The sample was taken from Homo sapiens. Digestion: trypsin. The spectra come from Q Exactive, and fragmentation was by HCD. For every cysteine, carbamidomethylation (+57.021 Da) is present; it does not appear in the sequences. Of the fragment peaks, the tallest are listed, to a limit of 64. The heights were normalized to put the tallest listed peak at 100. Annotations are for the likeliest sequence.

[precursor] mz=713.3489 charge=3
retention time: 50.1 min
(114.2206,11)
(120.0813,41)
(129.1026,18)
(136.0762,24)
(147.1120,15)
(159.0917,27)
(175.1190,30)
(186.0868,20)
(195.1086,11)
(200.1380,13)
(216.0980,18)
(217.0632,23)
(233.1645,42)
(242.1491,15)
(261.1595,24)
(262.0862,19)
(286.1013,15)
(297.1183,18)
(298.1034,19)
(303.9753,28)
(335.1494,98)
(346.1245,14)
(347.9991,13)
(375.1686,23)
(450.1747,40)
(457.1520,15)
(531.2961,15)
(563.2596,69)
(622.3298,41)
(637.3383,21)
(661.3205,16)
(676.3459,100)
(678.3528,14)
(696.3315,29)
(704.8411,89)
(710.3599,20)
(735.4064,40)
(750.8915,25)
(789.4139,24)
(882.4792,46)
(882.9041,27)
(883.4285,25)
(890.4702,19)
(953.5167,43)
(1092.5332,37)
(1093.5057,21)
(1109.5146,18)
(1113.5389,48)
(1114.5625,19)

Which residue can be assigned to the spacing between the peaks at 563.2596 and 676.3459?
gap=113.0863; residue=leucine or isoleucine (L/I); residue mass=113.0841

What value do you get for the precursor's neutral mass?
2137.025 Da [(m/z − 1.00728) × 3].

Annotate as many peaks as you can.
imm. F at 120.0813, y1 at 175.1190, a2 at 233.1645, b2 at 261.1595, y2 at 335.1494, y3 at 450.1747, y4 at 563.2596, b6 at 661.3205, y5 at 676.3459, y7 at 890.4702, y9 at 1092.5332

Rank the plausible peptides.
FLSQANQEQSDTILLDCR
Conf.: 99%
Other contenders: none

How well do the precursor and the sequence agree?
Theoretical m/z = 713.3443, thus error = +6.5 ppm.